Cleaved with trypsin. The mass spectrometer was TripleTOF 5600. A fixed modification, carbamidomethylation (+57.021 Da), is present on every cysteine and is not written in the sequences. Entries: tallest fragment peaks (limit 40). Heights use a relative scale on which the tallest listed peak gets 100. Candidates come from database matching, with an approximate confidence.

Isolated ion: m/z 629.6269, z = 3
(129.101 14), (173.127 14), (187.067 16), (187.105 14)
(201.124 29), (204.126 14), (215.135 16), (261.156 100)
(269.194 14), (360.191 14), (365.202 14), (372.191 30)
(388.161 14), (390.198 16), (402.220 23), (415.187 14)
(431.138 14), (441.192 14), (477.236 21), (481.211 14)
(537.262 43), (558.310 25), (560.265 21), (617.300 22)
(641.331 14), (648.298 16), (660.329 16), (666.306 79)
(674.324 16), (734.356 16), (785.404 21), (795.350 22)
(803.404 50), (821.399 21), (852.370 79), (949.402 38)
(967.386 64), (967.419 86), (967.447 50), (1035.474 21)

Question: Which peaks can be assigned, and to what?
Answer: 261.156 -> y3, 390.198 -> y4, 537.262 -> y5, 666.306 -> y6, 795.350 -> y7, 852.370 -> y8, 967.386 -> y9, 201.124 -> b2, 821.399 -> b8, 129.101 -> y1-H2O, 187.105 -> y2-NH3, 372.191 -> y4-H2O, 648.298 -> y6-H2O, 949.402 -> y9-H2O, 803.404 -> b8-H2O, 173.127 -> a2, 431.138 -> int DGEE, 477.236 -> int TIDF

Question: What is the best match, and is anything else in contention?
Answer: VTIDFTGSVDGEEFEGGK, probability 0.99